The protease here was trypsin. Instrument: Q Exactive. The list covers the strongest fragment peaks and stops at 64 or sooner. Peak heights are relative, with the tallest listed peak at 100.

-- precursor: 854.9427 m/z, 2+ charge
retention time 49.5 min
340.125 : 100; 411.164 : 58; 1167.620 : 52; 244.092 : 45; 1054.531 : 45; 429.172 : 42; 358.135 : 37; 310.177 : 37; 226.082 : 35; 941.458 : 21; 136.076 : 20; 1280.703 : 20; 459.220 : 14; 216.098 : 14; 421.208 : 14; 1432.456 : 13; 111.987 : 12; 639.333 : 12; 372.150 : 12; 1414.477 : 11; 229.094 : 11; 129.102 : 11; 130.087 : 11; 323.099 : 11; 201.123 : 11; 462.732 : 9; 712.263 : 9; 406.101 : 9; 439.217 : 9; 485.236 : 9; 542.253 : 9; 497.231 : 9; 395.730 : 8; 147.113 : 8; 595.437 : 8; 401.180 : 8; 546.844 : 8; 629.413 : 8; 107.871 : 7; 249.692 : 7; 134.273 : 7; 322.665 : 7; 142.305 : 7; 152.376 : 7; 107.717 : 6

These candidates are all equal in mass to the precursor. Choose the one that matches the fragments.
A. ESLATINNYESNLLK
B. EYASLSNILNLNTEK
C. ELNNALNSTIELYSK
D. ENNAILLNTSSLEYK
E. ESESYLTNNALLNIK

Choose D, ENNAILLNTSSLEYK. Matches among the b and y ions: 1 for A, 1 for B, 5 for C, 12 for D and 1 for E.

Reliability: near certain, 99%
Explained peaks: 340.125 b3-H2O; 411.164 b4-H2O; 1167.620 y10; 244.092 b2; 1054.531 y9; 429.172 b4; 358.135 b3; 310.177 y2; 226.082 b2-H2O; 941.458 y8; 136.076 imm. Y; 1280.703 y11; 216.098 a2; 421.208 y3-H2O; 639.333 y5; 229.094 internal NN; 129.102 y1-H2O; 130.087 y1-NH3; 201.123 internal SL; 439.217 y3; 542.253 b5; 147.113 y1; 401.180 a4